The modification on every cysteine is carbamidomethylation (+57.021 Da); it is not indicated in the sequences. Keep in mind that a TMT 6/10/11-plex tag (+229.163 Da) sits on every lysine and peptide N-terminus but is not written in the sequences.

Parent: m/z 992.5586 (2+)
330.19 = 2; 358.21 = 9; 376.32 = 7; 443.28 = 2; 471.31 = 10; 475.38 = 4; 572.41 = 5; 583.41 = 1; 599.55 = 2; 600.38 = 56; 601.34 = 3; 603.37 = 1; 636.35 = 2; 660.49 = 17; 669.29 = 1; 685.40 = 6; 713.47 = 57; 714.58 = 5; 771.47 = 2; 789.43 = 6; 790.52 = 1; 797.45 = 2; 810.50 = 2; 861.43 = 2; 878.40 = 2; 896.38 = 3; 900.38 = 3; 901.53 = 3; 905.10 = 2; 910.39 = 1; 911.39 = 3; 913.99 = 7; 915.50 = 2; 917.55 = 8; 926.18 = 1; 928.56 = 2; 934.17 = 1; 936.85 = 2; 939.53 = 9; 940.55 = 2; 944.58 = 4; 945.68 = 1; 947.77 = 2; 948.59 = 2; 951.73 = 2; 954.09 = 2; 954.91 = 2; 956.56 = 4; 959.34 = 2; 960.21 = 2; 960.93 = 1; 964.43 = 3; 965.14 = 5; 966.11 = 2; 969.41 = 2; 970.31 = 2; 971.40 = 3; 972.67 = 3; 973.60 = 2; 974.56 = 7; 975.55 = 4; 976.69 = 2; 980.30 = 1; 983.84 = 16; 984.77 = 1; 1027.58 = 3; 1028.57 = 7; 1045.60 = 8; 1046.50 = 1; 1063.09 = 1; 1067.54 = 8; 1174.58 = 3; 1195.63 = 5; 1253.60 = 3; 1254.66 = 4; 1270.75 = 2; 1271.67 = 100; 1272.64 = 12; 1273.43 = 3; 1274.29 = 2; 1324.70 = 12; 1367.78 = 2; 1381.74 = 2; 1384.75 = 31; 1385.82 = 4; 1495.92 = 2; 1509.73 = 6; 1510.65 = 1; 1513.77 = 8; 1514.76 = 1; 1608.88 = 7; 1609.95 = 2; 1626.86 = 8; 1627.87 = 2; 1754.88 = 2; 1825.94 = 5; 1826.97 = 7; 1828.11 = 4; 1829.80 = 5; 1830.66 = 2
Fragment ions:
| m/z | ion |
|---|---|
| 358.21 | b1 |
| 376.32 | y1 |
| 443.28 | a2 |
| 471.31 | b2 |
| 475.38 | y2 |
| 572.41 | a3 |
| 600.38 | b3 |
| 601.34 | b3 isotope |
| 603.37 | y3 |
| 636.35 | y9++ |
| 660.49 | y4 |
| 685.40 | a4 |
| 713.47 | b4 |
| 714.58 | b4 isotope |
| 789.43 | y5 |
| 790.52 | y5 isotope |
| 917.55 | y6 |
| 939.53 | b6 |
| 940.55 | b6 isotope |
| 983.84 | prec-H2O++ |
| 1027.58 | y7-H2O |
| 1028.57 | y7-NH3 |
| 1045.60 | y7 |
| 1046.50 | y7 isotope |
| 1067.54 | b7 |
| 1174.58 | y8 |
| 1195.63 | b8 |
| 1253.60 | y9-H2O |
| 1254.66 | y9-NH3 |
| 1271.67 | y9 |
| 1272.64 | y9 isotope |
| 1324.70 | b9 |
| 1367.78 | y10-NH3 |
| 1381.74 | b10 |
| 1384.75 | y10 |
| 1385.82 | y10 isotope |
| 1495.92 | y11-H2O |
| 1509.73 | b11 |
| 1510.65 | b11 isotope |
| 1513.77 | y11 |
| 1514.76 | y11 isotope |
| 1626.86 | y12 |
| 1627.87 | y12 isotope |
Call: QLELPEQQEGQVK
Confidence: very strong
Next best: n/a
Modified residues: only the fixed ones | Calculated mass: 1983.1043 Da | Mass error: -0.8 ppm | Matched intensity: 76% | Bonds covered: 12 of 12 | Species: Homo sapiens | Neutral mass: 1983.103 Da

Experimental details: Species sampled: Homo sapiens. Conditions of this sample: fraction: 18. Proteolytic enzyme: trypsin. The spectra come from Orbitrap Fusion Lumos, and fragmentation was by CID. Expect fragment mass errors of up to 0.5 m/z.